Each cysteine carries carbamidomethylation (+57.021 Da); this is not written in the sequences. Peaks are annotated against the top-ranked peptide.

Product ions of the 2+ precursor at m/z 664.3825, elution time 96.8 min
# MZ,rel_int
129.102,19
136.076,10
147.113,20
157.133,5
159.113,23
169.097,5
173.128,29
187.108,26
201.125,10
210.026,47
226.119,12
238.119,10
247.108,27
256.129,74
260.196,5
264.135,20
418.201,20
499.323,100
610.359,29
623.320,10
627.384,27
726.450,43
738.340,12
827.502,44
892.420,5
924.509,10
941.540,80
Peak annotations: y1-H2O = 129.102, y1 = 147.113, a2 = 159.113, b2-H2O = 169.097, int. SL-CO = 173.128, b2 = 187.108, int. SL = 201.125, int. QP = 226.119, b3-H2O = 256.129, y2 = 260.196, y5 = 499.323, y6-NH3 = 610.359, y6 = 627.384, y7 = 726.450, y8 = 827.502, y9-NH3 = 924.509, y9 = 941.540
Proposed sequence: VSSLNTVQPAALK
Certainty: 0.99
Modifications: none; Theoretical neutral mass: 1326.7507 Da; Cleavages seen: 8 of 12; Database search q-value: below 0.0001; Taxon: Pseudomonas putida

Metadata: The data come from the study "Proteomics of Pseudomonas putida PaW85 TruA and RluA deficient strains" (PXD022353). The sample comes from Pseudomonas putida KT2440. Recorded for this sample: strain: PaW85 (KT2440 isogenic); material: whole cells; genotype: rluA deletion; medium: M9 glucose + casamino acids; time: mid-log phase. Protease for the digest: trypsin. The mass spectrometer was LTQ Orbitrap XL.